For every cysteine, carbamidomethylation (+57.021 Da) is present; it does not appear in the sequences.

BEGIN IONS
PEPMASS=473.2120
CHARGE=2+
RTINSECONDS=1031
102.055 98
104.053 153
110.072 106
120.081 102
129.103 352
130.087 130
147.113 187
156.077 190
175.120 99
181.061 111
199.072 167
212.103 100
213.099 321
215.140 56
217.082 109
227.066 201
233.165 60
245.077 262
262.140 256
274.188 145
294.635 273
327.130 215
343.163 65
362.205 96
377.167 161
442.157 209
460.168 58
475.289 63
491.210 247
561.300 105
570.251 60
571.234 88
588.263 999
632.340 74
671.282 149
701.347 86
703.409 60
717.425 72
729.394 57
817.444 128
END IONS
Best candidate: EDLPNDDK, probability 99%
Modifications: none
Elemental formula: C38H60N10O18
Monoisotopic mass: 944.4087 Da
Precursor error: +0.8 ppm
Share of listed intensity explained: 62%
Cleavages seen: 6 of 7
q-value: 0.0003
Observed mass: 944.409 Da
Order taken from the database: E1-D2
Fragment annotation: a1 (102.055), y1-18 (129.103), y1-17 (130.087), y1 (147.113), internal-PN (212.103), a2 (217.082), b2-18 (227.066), b2 (245.077), y2 (262.140), y5^2 (294.635), internal-PND (327.130), y3 (377.167), internal-PNDD (442.157), y4 (491.210), y5-18 (570.251), y5-17 (571.234), y5 (588.263), y6 (701.347)

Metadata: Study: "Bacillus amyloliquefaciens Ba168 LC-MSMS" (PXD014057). This sample is of Bacillus amyloliquefaciens origin. Experimental condition: strain: Ba168 (CGMCC 6462); material: culture supernatant proteins; medium: inorganic nitrogen medium (glucose, ammonium sulfate); time: 72 h; extract: ammonium sulfate precipitate, tryptic digest. Digestion protease: trypsin. The spectra were recorded on Q Exactive.